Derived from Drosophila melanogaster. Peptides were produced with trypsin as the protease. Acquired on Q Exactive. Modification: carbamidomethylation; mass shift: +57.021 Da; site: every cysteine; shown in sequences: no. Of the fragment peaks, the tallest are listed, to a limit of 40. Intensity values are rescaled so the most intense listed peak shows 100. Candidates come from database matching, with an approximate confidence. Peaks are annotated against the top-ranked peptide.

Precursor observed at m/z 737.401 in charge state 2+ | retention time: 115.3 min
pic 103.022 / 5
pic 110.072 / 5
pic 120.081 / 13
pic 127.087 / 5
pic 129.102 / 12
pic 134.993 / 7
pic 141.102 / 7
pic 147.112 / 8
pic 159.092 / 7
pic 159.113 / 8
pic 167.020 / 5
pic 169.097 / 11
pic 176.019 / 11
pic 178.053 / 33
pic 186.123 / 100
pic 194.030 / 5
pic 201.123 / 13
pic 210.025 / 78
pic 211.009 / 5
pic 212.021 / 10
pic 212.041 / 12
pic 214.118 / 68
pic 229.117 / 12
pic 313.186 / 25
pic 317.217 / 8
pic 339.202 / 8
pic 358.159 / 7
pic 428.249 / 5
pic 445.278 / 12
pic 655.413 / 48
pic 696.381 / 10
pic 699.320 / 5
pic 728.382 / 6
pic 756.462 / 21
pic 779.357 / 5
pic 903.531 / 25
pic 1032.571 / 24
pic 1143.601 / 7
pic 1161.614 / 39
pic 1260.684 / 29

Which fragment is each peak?
147.11: y1 +K; 317.22: y3 +GL; 445.28: y4 +Q; 655.41: y6 +PI; 756.46: y7 +T; 903.53: y8 +F; 1032.57: y9 +E; 1161.61: y10 +E; 1260.68: y11 +V; 214.12: b2 +NV; 313.19: b3 +V; 129.10: y1-H2O; 428.25: y4-NH3; 1143.60: y10-H2O; 186.12: a2; 201.12: int(VE-CO); 229.12: int(VE); 339.20: int(PIQ); 358.16: int(VEE); 120.08: Imm-F

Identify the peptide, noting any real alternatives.
NVVEEFTPIQGLK (confidence 99%)

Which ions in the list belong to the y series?
y1, y3, y4, y6, y7, y8, y9, y10 and y11.

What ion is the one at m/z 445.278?
The ion y4 accounts for m/z 445.278: the last 4 residues (QGLK), charge 1+.

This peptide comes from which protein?
Mediator of RNA polymerase II transcription subunit 14 (MED14, Q9W0P8), residues 977 to 989.

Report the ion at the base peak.
The peak at m/z 186.123 is the ion a2, which here means the first 2 residues (NV), charge 1+, minus CO.